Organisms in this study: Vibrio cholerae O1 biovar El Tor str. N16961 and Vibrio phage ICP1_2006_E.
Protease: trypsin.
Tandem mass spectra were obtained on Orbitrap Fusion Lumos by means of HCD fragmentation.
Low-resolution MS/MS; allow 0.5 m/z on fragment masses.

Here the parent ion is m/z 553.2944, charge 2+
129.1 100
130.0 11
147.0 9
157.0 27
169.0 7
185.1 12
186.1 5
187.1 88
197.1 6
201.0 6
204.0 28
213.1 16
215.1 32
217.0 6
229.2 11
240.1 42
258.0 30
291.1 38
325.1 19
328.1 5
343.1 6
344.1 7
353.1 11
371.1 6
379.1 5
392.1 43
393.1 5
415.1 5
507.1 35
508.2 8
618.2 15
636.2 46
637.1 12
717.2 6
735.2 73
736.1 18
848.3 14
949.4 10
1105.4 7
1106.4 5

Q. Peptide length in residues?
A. Peptide length = 11 residues.

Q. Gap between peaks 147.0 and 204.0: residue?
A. The two peaks differ by 57.0; this matches glycine (G), residue mass 57.0.

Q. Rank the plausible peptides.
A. GVTLVEDTSGK
Confidence in the match: 0.99

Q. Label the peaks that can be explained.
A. {"y1": 147.0, "y2": 204.0, "y3": 291.1, "y4": 392.1, "y5": 507.1, "y6": 636.2, "y7": 735.2, "y8": 848.3, "y9": 949.4, "b2": 157.0, "b3": 258.0, "b4": 371.1, "y6-H2O": 618.2, "y7-H2O": 717.2, "b3-H2O": 240.1, "b4-H2O": 353.1, "a2": 129.1, "a4": 343.1, "y4 M+1": 393.1, "y5 M+1": 508.2, "y6 M+1": 637.1, "y7 M+1": 736.1}

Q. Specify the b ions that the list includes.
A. b2, b3 and b4.